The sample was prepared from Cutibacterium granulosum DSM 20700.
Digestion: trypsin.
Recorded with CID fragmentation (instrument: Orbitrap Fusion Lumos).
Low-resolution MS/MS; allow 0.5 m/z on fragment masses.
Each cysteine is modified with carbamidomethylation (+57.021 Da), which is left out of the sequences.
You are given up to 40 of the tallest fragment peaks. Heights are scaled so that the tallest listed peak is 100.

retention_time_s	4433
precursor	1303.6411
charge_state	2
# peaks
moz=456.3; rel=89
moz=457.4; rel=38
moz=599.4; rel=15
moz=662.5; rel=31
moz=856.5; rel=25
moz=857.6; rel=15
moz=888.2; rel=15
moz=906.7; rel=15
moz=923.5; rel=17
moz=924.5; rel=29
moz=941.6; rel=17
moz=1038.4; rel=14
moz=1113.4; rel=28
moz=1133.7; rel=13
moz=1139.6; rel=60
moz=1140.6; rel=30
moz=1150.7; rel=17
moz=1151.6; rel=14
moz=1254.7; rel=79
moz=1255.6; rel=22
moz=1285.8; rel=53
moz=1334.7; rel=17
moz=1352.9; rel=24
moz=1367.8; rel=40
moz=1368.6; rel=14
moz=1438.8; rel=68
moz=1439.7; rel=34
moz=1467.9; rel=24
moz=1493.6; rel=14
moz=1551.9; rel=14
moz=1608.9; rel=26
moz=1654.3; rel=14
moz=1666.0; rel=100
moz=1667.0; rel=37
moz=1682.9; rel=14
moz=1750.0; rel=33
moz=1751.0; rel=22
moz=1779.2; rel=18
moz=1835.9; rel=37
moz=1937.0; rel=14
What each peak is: 1666.0 [y16+] | 1254.7 [y11+] | 1438.8 [y13+] | 1139.6 [y10+] | 1367.8 [y12+] | 1667.0 [y16+ isotope] | 1835.9 [y18+] | 1439.7 [y13+ isotope] | 662.5 [y5+] | 1140.6 [y10+ isotope] | 924.5 [b9-NH3+ or y7+] | 1608.9 [y15+] | 1467.9 [b15+] | 1352.9 [b14+] | 1255.6 [y11+ isotope] | 1779.2 [y17+] | 923.5 [b9-H2O+] | 1150.7 [b12-H2O+] | 1334.7 [b14-H2O+] | 941.6 [b9+] | 1038.4 [b11-NH3+] | 1551.9 [y14+] | 1368.6 [y12+ isotope] | 1682.9 [b18+] | 1937.0 [y19+]
Candidate: FYTGNSTGIGGIAIDGGTFDWTVTR - 90%
Mods: none
Molecular formula: C117H172N30O38
Calculated monoisotopic mass: 2605.2449 Da
Explained intensity: 66%
Neutral mass: 2605.268 Da
Order not fixed by the main ion series: F1-S6, G16-T18, F19-D20, W21-R25